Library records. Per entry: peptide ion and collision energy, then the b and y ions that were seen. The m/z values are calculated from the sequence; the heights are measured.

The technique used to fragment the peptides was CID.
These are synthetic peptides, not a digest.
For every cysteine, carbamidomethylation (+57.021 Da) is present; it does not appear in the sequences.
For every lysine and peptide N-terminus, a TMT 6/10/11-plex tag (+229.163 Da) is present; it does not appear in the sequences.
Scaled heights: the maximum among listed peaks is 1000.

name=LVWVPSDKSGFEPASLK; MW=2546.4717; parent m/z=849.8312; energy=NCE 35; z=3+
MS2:
m=343.254 i=150 b1
m=376.276 i=90 y1
m=442.323 i=220 b2
m=489.360 i=30 y2
m=576.392 i=70 y3
m=628.402 i=300 b3
m=647.429 i=20 y4
m=692.424 i=40 b8(2+)
m=727.470 i=460 b4
m=735.940 i=80 b9(2+)
m=744.482 i=440 y5
m=761.456 i=1000 y10(2+)
m=764.450 i=70 b10(2+)
m=818.969 i=30 y11(2+)
m=824.523 i=60 b5
m=837.985 i=70 b11(2+)
m=862.485 i=10 y12(2+)
m=873.524 i=60 y6
m=902.506 i=430 b12(2+)
m=911.012 i=700 y13(2+)
m=911.555 i=450 b6
m=951.032 i=30 b13(2+)
m=960.546 i=170 y14(2+)
m=986.551 i=50 b14(2+)
m=1020.593 i=50 y7
m=1026.582 i=270 b7
m=1030.067 i=40 b15(2+)
m=1053.585 i=550 y15(2+)
m=1077.614 i=170 y8
m=1086.609 i=40 b16(2+)
m=1103.120 i=450 y16(2+)
m=1164.646 i=40 y9
m=1521.904 i=10 y10
m=1804.005 i=10 b12
m=1821.016 i=20 y13

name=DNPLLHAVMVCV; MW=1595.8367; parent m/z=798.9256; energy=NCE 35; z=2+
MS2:
m=278.117 i=40 y2
m=345.197 i=50 b1
m=377.185 i=20 y3
m=459.240 i=20 b2
m=460.264 i=140 b6(2+)
m=495.782 i=420 b7(2+)
m=508.226 i=30 y4
m=545.316 i=650 b8(2+)
m=569.809 i=20 y10(2+)
m=607.294 i=30 y5
m=610.837 i=1000 b9(2+)
m=660.371 i=510 b10(2+)
m=669.377 i=90 b4
m=678.331 i=10 y6
m=740.386 i=420 b11(2+)
m=782.461 i=210 b5
m=815.390 i=70 y7
m=919.520 i=100 b6
m=928.474 i=30 y8
m=990.557 i=90 b7
m=1089.625 i=130 b8
m=1138.611 i=20 y10
m=1220.666 i=50 b9
m=1252.654 i=30 y11
m=1319.734 i=60 b10

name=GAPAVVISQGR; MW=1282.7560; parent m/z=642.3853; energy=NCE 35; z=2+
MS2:
m=232.140 i=10 y2
m=287.192 i=260 b1
m=330.195 i=360 y6(2+)
m=358.229 i=460 b2
m=360.199 i=20 y3
m=447.231 i=100 y4
m=455.282 i=20 b3
m=499.293 i=10 y10(2+)
m=526.319 i=130 b4
m=560.315 i=90 y5
m=625.387 i=400 b5
m=659.383 i=130 y6
m=724.456 i=470 b6
m=758.452 i=70 y7
m=829.489 i=30 y8
m=837.540 i=320 b7
m=924.572 i=100 b8
m=926.542 i=1000 y9
m=997.579 i=100 y10
m=1052.630 i=30 b9
m=1109.652 i=90 b10

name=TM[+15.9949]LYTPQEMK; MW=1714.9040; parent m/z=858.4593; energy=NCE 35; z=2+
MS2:
m=331.218 i=333 b1
m=376.276 i=667 y1
m=507.316 i=1000 y2
m=636.359 i=333 y3
m=754.401 i=667 b4
m=861.470 i=1000 y5
m=962.518 i=1000 y6
m=1125.581 i=1000 y7
m=1209.602 i=333 b8
m=1238.665 i=333 y8

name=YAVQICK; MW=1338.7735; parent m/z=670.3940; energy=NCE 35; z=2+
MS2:
m=376.276 i=320 y1
m=393.234 i=640 b1
m=464.271 i=900 b2
m=536.306 i=860 y2
m=563.339 i=840 b3
m=649.390 i=600 y3
m=691.398 i=730 b4
m=777.449 i=990 y4
m=804.482 i=510 b5
m=876.517 i=780 y5
m=947.555 i=1000 y6
m=964.512 i=310 b6

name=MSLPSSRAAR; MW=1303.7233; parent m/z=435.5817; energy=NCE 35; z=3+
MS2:
m=175.119 i=200 y1
m=237.151 i=10 y4(2+)
m=246.156 i=30 y2
m=317.193 i=200 y3
m=324.183 i=20 y6(2+)
m=361.211 i=100 b1
m=372.709 i=190 y7(2+)
m=448.243 i=500 b2
m=472.767 i=210 y9(2+)
m=473.294 i=160 y4
m=494.776 i=220 b7(2+)
m=530.295 i=130 b8(2+)
m=560.326 i=80 y5
m=561.327 i=1000 b3
m=565.813 i=650 b9(2+)
m=647.358 i=20 y6
m=658.380 i=10 b4
m=744.411 i=50 y7
m=745.412 i=80 b5
m=832.444 i=20 b6

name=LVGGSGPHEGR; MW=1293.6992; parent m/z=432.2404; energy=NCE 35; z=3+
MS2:
m=175.119 i=189 y1
m=232.140 i=541 y2
m=249.625 i=432 y4(2+)
m=298.151 i=784 y5(2+)
m=326.662 i=648 y6(2+)
m=343.254 i=243 b1
m=361.183 i=1000 y3
m=370.178 i=351 y7(2+)
m=398.688 i=189 y8(2+)
m=442.323 i=297 b2
m=467.769 i=487 b8(2+)
m=476.733 i=487 y10(2+)
m=498.242 i=622 y4
m=499.344 i=378 b3
m=532.290 i=595 b9(2+)
m=556.366 i=459 b4
m=560.801 i=270 b10(2+)
m=595.295 i=459 y5
m=643.398 i=297 b5
m=652.316 i=162 y6
m=700.419 i=648 b6
m=797.472 i=27 b7
m=853.391 i=54 y9

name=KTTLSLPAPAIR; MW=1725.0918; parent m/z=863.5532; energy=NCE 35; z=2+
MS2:
m=288.203 i=40 y2
m=359.240 i=50 y3
m=369.237 i=20 y7(2+)
m=412.753 i=20 y8(2+)
m=456.293 i=220 y4
m=519.819 i=10 y10(2+)
m=527.330 i=50 y5
m=551.865 i=430 b6(2+)
m=570.343 i=30 y11(2+)
m=587.428 i=640 b1
m=600.392 i=120 b7(2+)
m=624.383 i=710 y6
m=635.910 i=760 b8(2+)
m=684.437 i=120 b9(2+)
m=688.476 i=200 b2
m=719.955 i=420 b10(2+)
m=737.467 i=390 y7
m=776.497 i=290 b11(2+)
m=789.523 i=280 b3
m=824.499 i=580 y8
m=902.608 i=400 b4
m=937.583 i=250 y9
m=989.640 i=670 b5
m=1038.631 i=380 y10
m=1102.724 i=810 b6
m=1139.678 i=1000 y11
m=1199.776 i=90 b7
m=1270.813 i=580 b8
m=1367.866 i=20 b9
m=1438.903 i=120 b10
m=1551.987 i=370 b11

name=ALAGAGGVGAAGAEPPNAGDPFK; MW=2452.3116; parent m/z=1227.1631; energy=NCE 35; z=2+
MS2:
m=376.276 i=60 y1
m=414.291 i=40 b2
m=485.328 i=60 b3
m=523.344 i=30 y2
m=542.350 i=60 b4
m=613.387 i=80 b5
m=620.397 i=880 y3
m=670.409 i=60 b6
m=727.430 i=120 b7
m=735.424 i=20 y4
m=792.445 i=40 y5
m=826.498 i=190 b8
m=863.482 i=40 y6
m=883.520 i=110 b9
m=954.557 i=190 b10
m=977.525 i=60 y7
m=1025.594 i=190 b11
m=1074.578 i=60 y8
m=1077.063 i=20 y22(2+)
m=1082.616 i=90 b12
m=1153.653 i=190 b13
m=1171.631 i=830 y9
m=1282.695 i=1000 b14
m=1300.673 i=60 y10
m=1371.711 i=30 y11
m=1379.748 i=30 b15
m=1428.732 i=120 y12
m=1499.769 i=80 y13
m=1570.806 i=20 y14
m=1590.844 i=20 b17
m=1627.828 i=100 y15
m=1661.881 i=40 b18
m=1718.902 i=20 b19
m=1726.896 i=10 y16
m=1783.918 i=20 y17
m=1833.929 i=380 b20
m=1840.939 i=40 y18
m=1968.998 i=30 y20

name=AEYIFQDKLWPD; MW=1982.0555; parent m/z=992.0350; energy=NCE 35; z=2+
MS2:
m=565.806 i=10 y7(2+)
m=593.313 i=60 b3
m=706.397 i=50 b4
m=727.408 i=150 b8(2+)
m=783.950 i=480 b9(2+)
m=841.935 i=10 y11(2+)
m=853.466 i=30 b5
m=876.990 i=1000 b10(2+)
m=887.519 i=110 y5
m=925.516 i=50 b11(2+)
m=1096.551 i=150 b7
m=1277.673 i=40 y8
m=1390.757 i=20 y9
m=1566.893 i=20 b9

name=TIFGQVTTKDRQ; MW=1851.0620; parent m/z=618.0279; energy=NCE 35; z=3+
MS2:
m=303.178 i=190 y2
m=331.218 i=40 b1
m=418.204 i=10 y3
m=444.302 i=80 b2
m=538.817 i=30 y7(2+)
m=591.370 i=70 b3
m=602.846 i=390 y8(2+)
m=631.357 i=40 y9(2+)
m=648.392 i=30 b4
m=704.891 i=130 y10(2+)
m=717.940 i=70 b9(2+)
m=761.433 i=120 y11(2+)
m=775.462 i=1000 y4
m=776.450 i=250 b5
m=875.519 i=40 b6
m=876.510 i=40 y5
m=976.567 i=10 b7
m=977.558 i=40 y6

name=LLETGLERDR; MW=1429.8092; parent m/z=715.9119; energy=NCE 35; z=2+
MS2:
m=290.146 i=30 y2
m=343.254 i=70 b1
m=344.690 i=30 y5(2+)
m=423.725 i=10 y7(2+)
m=446.247 i=50 y3
m=456.338 i=50 b2
m=571.343 i=30 b8(2+)
m=575.290 i=20 y4
m=585.381 i=320 b3
m=628.856 i=490 b9(2+)
m=686.429 i=390 b4
m=688.374 i=80 y5
m=846.443 i=120 y7
m=856.534 i=60 b6
m=975.485 i=40 y8
m=985.577 i=240 b7
m=1088.569 i=20 y9
m=1141.678 i=60 b8
m=1256.705 i=1000 b9